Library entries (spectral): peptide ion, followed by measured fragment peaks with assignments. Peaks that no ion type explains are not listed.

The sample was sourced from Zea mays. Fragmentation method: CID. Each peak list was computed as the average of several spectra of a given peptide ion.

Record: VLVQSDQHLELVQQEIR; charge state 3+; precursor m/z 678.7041
545.29 → 109 (y4)
575.29 → 102 (b10++)
607.98 → 171 (y15+++)
673.35 → 297 (y5)
696.87 → 115 (y11++)
754.38 → 89 (y12++)
772.42 → 162 (y6)
797.90 → 428 (y13++)
852.93 → 109 (y14-H2O++)
853.42 → 295 (y14-NH3++)
861.93 → 620 (y14++)
885.50 → 132 (y7)
902.95 → 86 (y15-NH3++)
911.46 → 1000 (y15++)
968.00 → 199 (y16++)
1014.54 → 160 (y8)
1127.63 → 94 (y9)
Confidence: high

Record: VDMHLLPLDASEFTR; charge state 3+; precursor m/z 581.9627
326.17 → 154 (int(PLD))
403.71 → 88 (b7++)
423.23 → 258 (y3)
455.20 → 61 (a4)
483.19 → 161 (b4)
517.76 → 100 (b9++)
518.25 → 141 (y9++)
552.27 → 363 (y4)
568.28 → 126 (a5)
596.28 → 416 (b5)
621.29 → 65 (y5-H2O)
639.30 → 771 (y5)
681.36 → 91 (a6)
692.33 → 65 (y6-H2O)
709.36 → 1000 (b6)
710.34 → 780 (y6)
806.41 → 74 (b7)
807.35 → 129 (y7-H2O)
825.36 → 808 (y7)
919.50 → 86 (b8)
938.44 → 157 (y8)
1034.52 → 151 (b9)
1035.51 → 168 (b9 isotope)
Confidence: high